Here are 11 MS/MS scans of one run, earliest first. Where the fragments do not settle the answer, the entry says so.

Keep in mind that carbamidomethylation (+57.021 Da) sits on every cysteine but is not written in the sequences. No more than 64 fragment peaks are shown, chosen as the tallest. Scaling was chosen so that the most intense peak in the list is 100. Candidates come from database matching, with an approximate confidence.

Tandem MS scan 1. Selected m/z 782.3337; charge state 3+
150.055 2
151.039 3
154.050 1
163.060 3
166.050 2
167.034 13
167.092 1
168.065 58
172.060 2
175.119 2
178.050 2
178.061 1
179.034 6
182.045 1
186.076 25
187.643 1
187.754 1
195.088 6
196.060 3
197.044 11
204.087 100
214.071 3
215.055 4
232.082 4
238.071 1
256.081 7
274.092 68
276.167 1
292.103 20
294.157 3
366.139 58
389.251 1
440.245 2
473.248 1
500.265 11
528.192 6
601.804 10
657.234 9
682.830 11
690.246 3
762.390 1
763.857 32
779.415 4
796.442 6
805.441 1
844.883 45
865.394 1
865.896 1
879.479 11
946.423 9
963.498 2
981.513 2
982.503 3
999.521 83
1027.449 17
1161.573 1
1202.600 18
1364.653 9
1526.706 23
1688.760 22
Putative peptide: GHVN(+1548.54)ITR (90%)
Modified residues: an N-glycan of composition HexNAc3Hex4NeuAc1 on N4
Elemental formula: C92H153N17O53
Bonds covered: 5 of 6
Order taken from the database: G1-H2
Annotation: HexNAc oxonium at 204.087, Y1 at 999.521, NeuAc-H2O oxonium at 274.092, HexHexNAc oxonium at 366.139, HexNAc-2H2O oxonium at 168.065, Y5++ at 844.883, Y4++ at 763.857, HexNAc-H2O oxonium at 186.076, Y4 at 1526.706, Y5 at 1688.760, NeuAc oxonium at 292.103, Y2 at 1202.600, Y3++ at 682.830, Y1++ at 500.265, Y2++ at 601.804, Y3 at 1364.653, HexHexNAcNeuAc oxonium at 657.234, b2 at 195.088, Y0 at 796.442, Hex2HexNAc oxonium at 528.192, b3 at 294.157, y1 at 175.119, y2 at 276.167, a2 at 167.092, y3 at 389.251

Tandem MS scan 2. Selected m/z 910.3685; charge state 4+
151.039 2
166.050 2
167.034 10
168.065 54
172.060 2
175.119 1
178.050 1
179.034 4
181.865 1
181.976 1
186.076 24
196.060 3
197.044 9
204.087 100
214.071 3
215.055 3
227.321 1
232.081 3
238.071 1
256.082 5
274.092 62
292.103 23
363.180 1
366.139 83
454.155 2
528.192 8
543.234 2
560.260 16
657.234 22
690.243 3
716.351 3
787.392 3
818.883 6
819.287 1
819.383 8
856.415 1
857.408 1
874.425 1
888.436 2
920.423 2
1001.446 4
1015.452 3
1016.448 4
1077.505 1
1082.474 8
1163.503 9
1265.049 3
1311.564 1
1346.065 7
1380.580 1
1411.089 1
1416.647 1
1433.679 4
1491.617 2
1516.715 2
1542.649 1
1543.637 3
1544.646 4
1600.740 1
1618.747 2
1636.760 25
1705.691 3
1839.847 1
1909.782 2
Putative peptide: GTAN(+2204.77)TTTAGVPCQR (90%)
Modified residues: an N-glycan of composition HexNAc4Hex5NeuAc2 on N4
Elemental formula: C140H232N26O83S
Bonds covered: 5 of 13
Order taken from the database: G1-T6, G9-V10, P11-Q13
Annotation: HexNAc oxonium at 204.087, HexHexNAc oxonium at 366.139, NeuAc-H2O oxonium at 274.092, HexNAc-2H2O oxonium at 168.065, Y1 at 1636.760, HexNAc-H2O oxonium at 186.076, NeuAc oxonium at 292.103, HexHexNAcNeuAc oxonium at 657.234, y4 at 560.260, Y5++ at 1163.503, Y4++ at 1082.474, Hex2HexNAc oxonium at 528.192, Y1++ M+1 at 819.383, Y1++ at 818.883, Y0 at 1433.679, Y3++ at 1001.446, y6 at 716.351, y7 at 787.392, Y2++ at 920.423, y8 at 888.436, y4-NH3 at 543.234, Y2 at 1839.847, b10-H2O at 856.415, y1 at 175.119, b10-NH3 at 857.408, b10 at 874.425

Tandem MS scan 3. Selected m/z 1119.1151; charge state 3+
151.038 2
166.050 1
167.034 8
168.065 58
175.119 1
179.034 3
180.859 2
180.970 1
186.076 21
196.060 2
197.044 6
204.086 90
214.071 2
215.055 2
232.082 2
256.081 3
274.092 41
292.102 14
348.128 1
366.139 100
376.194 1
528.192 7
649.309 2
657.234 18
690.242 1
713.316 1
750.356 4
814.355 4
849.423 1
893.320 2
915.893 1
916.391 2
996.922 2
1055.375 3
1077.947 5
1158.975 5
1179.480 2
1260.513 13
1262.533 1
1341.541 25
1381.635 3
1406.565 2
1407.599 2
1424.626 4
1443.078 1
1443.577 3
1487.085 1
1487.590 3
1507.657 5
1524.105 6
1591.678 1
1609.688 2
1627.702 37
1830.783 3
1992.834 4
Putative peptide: MDGASNVTCINSR with an N-glycan of about 1931 Da, composition not settled (90%)
Annotation: HexHexNAc oxonium at 366.139, HexNAc oxonium at 204.086, HexNAc-2H2O oxonium at 168.065, Y1 at 1627.702, HexNAc-H2O oxonium at 186.076, Hex2HexNAc oxonium at 528.192, Y5++ at 1158.975, Y4++ at 1077.947, Y3 at 1992.834, Y1++ at 814.355, Y0 at 1424.626, y6 at 750.356, Y2 at 1830.783, Y3++ at 996.922, Y2++ M+1 at 916.391, y5 at 649.309, y3 at 376.194, y7 at 849.423, Y2++ at 915.893, y1 at 175.119

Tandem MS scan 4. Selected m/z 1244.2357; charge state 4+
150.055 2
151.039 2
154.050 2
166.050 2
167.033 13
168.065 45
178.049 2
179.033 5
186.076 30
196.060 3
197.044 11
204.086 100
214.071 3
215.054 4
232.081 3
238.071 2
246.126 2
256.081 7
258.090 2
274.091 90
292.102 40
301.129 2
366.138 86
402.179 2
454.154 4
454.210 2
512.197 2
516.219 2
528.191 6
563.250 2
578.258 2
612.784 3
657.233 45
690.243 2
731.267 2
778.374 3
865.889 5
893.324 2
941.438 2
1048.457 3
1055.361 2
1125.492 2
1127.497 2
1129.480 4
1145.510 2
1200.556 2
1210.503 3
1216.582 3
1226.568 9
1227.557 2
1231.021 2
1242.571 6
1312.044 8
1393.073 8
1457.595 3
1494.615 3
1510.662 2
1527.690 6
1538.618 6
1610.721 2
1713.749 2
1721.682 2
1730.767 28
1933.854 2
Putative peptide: CIQANYSLMENGK plus an N-glycan near 3446 Da; its composition is open (90%)
Annotation: HexNAc oxonium at 204.086, NeuAc-H2O oxonium at 274.091, HexHexNAc oxonium at 366.138, HexNAc-2H2O oxonium at 168.065, HexHexNAcNeuAc oxonium at 657.233, NeuAc oxonium at 292.102, HexNAc-H2O oxonium at 186.076, Y1 at 1730.767, Y0 at 1527.690, Hex2HexNAc oxonium at 528.191, Y1++ at 865.889, Y4++ at 1129.480, Y3++ at 1048.457, y7 at 778.374, Y2 at 1933.854, y8 at 941.438, y5 at 578.258, HexHexNAcFuc oxonium at 512.197, b3 at 402.179, a2 at 246.126

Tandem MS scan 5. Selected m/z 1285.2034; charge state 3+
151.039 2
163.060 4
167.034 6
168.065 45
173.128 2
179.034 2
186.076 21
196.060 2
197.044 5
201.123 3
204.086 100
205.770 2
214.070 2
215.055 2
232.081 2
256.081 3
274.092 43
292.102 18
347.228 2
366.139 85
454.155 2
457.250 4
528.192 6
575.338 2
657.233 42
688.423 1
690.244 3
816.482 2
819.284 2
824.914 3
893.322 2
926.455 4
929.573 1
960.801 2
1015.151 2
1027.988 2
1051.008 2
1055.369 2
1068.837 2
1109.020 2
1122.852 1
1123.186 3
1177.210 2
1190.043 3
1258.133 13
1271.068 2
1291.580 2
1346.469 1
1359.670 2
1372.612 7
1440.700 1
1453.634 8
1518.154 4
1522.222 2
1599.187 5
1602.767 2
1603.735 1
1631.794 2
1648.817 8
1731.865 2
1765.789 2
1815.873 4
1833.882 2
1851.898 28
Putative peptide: N(+2204.77)TTCQDLQIEVTVK (90%)
Modified residues: an N-glycan of composition HexNAc4Hex5NeuAc2 on N1
Elemental formula: C152H253N25O87S
Bonds covered: 5 of 13
Order taken from the database: N1-D6, E10-V11, T12-K14
Annotation: HexNAc oxonium at 204.086, HexHexNAc oxonium at 366.139, HexNAc-2H2O oxonium at 168.065, NeuAc-H2O oxonium at 274.092, HexHexNAcNeuAc oxonium at 657.233, Y1 at 1851.898, HexNAc-H2O oxonium at 186.076, NeuAc oxonium at 292.102, Y0 at 1648.817, Hex2HexNAc oxonium at 528.192, Y1++ at 926.455, Y4++ at 1190.043, Y0++ at 824.914, int. VT at 201.123, y7 at 816.482, y5 at 575.338, int. VT-CO at 173.128, Y5++ at 1271.068, y3 at 347.228, Y2++ at 1027.988, Y3++ at 1109.020, y8 at 929.573, y6 at 688.423

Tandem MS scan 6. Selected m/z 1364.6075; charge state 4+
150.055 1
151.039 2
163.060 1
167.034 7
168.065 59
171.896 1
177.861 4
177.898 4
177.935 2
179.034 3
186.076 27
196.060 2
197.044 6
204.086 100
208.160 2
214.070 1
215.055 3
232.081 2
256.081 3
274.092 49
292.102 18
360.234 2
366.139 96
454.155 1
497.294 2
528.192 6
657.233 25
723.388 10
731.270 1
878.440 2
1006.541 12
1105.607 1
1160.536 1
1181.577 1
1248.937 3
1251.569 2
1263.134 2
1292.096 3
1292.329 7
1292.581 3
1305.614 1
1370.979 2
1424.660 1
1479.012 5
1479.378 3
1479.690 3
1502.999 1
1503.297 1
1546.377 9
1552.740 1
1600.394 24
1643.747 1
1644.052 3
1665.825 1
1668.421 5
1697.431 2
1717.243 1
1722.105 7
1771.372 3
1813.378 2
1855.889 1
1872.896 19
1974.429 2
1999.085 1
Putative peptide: SLGNVN(+1913.68)FTVSAEALESQELCGTEVPSVPEHGRK (90%)
Modified residues: an N-glycan of composition HexNAc4Hex5NeuAc1 on N6
Elemental formula: C223H360N48O107S
Bonds covered: 8 of 32
Order taken from the database: S1-V9, S10-E18, C20-E23, P25-V27, P28-E29, G31-K33
Annotation: HexNAc oxonium at 204.086, HexHexNAc oxonium at 366.139, HexNAc-2H2O oxonium at 168.065, NeuAc-H2O oxonium at 274.092, HexNAc-H2O oxonium at 186.076, HexHexNAcNeuAc oxonium at 657.233, Y1++ at 1872.896, NeuAc oxonium at 292.102, y9 at 1006.541, y6 at 723.388, Hex2HexNAc oxonium at 528.192, Y1+++ at 1248.937, Y0++ at 1771.372, y4 at 497.294, y3 at 360.234, Y2++ at 1974.429, y10 at 1105.607, Y4+++ at 1424.660, y15 at 1665.825, y24++ at 1305.614, y14 at 1552.740

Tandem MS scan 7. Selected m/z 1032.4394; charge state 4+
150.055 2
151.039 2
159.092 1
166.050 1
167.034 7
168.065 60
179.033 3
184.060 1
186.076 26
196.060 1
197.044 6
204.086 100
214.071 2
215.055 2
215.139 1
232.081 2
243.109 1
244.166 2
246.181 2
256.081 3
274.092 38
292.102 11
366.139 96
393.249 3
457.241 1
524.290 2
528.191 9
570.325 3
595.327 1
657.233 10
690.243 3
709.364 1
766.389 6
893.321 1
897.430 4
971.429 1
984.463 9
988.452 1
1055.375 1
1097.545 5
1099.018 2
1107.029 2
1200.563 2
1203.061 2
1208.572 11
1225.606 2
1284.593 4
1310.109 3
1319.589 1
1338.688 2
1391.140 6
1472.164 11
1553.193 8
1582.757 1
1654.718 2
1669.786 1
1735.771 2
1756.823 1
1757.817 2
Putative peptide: TLN(+1913.68)QSSDELQLSMGNAMFVK (90%)
Modified residues: an N-glycan of composition HexNAc4Hex5NeuAc1 on N3
Elemental formula: C166H272N30O86S2
Bonds covered: 15 of 19
Order taken from the database: T1-L2, N3-Q4, D7-E8, V19-K20
Annotation: HexNAc oxonium at 204.086, HexHexNAc oxonium at 366.139, HexNAc-2H2O oxonium at 168.065, NeuAc-H2O oxonium at 274.092, HexNAc-H2O oxonium at 186.076, NeuAc oxonium at 292.102, y11-NH3 at 1208.572, Y4++ at 1472.164, HexHexNAcNeuAc oxonium at 657.233, y9 at 984.463, Hex2HexNAc oxonium at 528.191, Y5++ at 1553.193, Y3++ at 1391.140, y7 at 766.389, y10 at 1097.545, y8 at 897.430, Y2++ at 1310.109, y3 at 393.249, y11 at 1225.606, y4 at 524.290, y12 at 1338.688, y2 at 246.181, y16 M+1 at 1757.817, Y0++ at 1107.029, b9 at 988.452, int. NQ at 243.109, b9-NH3 at 971.429, y5 at 595.327, y16 at 1756.823, y6 at 709.364, y14 at 1582.757, b4 at 457.241, b2 at 215.139, y15 at 1669.786

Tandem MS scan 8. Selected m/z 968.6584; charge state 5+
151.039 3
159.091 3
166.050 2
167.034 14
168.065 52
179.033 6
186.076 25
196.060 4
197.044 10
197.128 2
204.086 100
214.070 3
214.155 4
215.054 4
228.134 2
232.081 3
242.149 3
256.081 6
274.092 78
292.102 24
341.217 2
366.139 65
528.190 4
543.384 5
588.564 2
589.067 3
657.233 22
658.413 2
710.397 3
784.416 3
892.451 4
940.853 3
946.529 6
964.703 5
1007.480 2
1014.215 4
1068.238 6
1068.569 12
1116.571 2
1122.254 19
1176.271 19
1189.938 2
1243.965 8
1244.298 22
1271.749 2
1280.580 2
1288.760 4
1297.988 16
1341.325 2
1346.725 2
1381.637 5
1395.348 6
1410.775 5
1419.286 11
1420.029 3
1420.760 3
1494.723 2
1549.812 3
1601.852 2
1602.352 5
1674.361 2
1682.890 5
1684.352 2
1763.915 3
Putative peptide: QLVEIEKVVLHPN(+2204.77)YSQVDIGLIK (90%)
Modified residues: an N-glycan of composition HexNAc4Hex5NeuAc2 on N13
Elemental formula: C205H336N36O96
Bonds covered: 5 of 22
Order taken from the database: Q1-L2, E4-H11, P12-V17, I19-K23
Annotation: HexNAc oxonium at 204.086, NeuAc-H2O oxonium at 274.092, HexHexNAc oxonium at 366.139, HexNAc-2H2O oxonium at 168.065, HexNAc-H2O oxonium at 186.076, NeuAc oxonium at 292.102, HexHexNAcNeuAc oxonium at 657.233, Y4+++ at 1122.254, Y5+++ at 1176.271, Y3+++ M+1 at 1068.569, Y1++ at 1419.286, Y1+++ at 946.529, Y3+++ at 1068.238, Y3++ M+1 at 1602.352, y5 at 543.384, a2 at 214.155, Y2+++ at 1014.215, b11 at 1288.760, Hex2HexNAc oxonium at 528.190, b2 at 242.149, y6 at 658.413, int. QV at 228.134, Y3++ at 1601.852, y12 at 1346.725, b3 at 341.217

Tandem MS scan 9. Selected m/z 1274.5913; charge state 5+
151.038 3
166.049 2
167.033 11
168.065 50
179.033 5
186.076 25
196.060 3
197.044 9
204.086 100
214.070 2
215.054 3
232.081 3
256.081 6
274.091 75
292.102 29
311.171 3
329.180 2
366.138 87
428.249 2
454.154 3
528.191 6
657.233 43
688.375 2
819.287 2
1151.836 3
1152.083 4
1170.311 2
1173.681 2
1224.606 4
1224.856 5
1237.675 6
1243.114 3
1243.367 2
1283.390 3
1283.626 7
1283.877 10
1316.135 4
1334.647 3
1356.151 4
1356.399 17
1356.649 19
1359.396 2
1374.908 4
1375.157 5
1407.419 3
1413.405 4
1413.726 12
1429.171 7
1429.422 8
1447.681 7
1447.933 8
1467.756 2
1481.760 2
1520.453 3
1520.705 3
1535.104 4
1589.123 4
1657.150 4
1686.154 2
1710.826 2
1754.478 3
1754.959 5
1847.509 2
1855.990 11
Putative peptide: unidentified

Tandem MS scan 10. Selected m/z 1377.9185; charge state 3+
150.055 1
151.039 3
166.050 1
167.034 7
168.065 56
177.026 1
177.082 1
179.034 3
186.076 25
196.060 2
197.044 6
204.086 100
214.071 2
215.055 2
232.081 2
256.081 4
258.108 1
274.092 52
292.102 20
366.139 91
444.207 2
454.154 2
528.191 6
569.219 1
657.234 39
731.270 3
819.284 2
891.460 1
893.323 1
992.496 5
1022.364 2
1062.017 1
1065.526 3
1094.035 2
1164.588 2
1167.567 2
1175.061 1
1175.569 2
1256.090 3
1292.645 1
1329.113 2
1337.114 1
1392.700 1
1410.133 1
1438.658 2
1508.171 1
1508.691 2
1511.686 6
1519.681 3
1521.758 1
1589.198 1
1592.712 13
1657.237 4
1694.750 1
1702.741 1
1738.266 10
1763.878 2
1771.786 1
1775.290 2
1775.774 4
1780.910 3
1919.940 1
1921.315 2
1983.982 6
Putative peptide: DLQSLEDILHQVEN(+2350.83)K (90%)
Modified residues: an N-glycan of composition HexNAc4Hex5Fuc1NeuAc2 on N14
Elemental formula: C166H271N27O93
Bonds covered: 3 of 14
Order taken from the database: D1-S4, L5-H10, V12-K15
Annotation: HexNAc oxonium at 204.086, HexHexNAc oxonium at 366.139, HexNAc-2H2O oxonium at 168.065, NeuAc-H2O oxonium at 274.092, HexHexNAcNeuAc oxonium at 657.234, HexNAc-H2O oxonium at 186.076, NeuAc oxonium at 292.102, Y1 at 1983.982, Hex2HexNAc oxonium at 528.191, Y1++ at 992.496, Y4++ at 1256.090, Y1+Fuc++ at 1065.526, Y0 at 1780.910, Y3++ M+1 at 1175.569, Y2++ at 1094.035, b4 at 444.207, b10 at 1164.588, b11 at 1292.645, Y3++ at 1175.061, Y5++ at 1337.114

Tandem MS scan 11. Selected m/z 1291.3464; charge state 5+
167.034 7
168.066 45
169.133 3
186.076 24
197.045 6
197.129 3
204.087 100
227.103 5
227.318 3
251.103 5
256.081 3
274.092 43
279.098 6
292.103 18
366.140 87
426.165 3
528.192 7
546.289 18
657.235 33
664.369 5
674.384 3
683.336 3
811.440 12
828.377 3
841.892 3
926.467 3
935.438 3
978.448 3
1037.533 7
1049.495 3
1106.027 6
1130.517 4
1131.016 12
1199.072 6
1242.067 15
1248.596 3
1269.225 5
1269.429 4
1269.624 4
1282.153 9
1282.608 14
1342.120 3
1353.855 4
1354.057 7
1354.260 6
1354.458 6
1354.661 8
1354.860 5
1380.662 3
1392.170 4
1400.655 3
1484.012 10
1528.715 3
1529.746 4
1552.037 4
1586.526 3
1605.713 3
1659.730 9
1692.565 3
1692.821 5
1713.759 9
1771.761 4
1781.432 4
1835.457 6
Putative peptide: GDSGGPLVCMDANN(+2204.77)VTYVWGVVSWGENCGKPEFPGVYTK selected as M+1 (90%)
Modified residues: an N-glycan of composition HexNAc4Hex5NeuAc2 on N14
Elemental formula: C272H412N54O120S3
Bonds covered: 10 of 38
Order taken from the database: G1-V8, C9-V15, T16-Y17, G20-V22, S23-W24, G25-K30, P31-E32, P34-K39
Annotation: HexNAc oxonium at 204.087, HexHexNAc oxonium at 366.140, HexNAc-2H2O oxonium at 168.066, NeuAc-H2O oxonium at 274.092, HexHexNAcNeuAc oxonium at 657.235, HexNAc-H2O oxonium at 186.076, NeuAc oxonium at 292.103, y7 at 811.440, Y1+++ at 1484.012, Y4+++ at 1659.730, Y5+++ at 1713.759, y9 at 1037.533, Hex2HexNAc oxonium at 528.192, y20++ at 1106.027, y21++ at 1199.072, y6 at 664.369, int. PE at 227.103, b30++ at 1605.713, y17++ at 978.448, y15++ at 841.892, b8 at 683.336, y24++ at 1380.662, y22++ at 1248.596

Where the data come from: Experimental condition: material: plasma. The protease here was trypsin. Spectra were acquired by HCD fragmentation.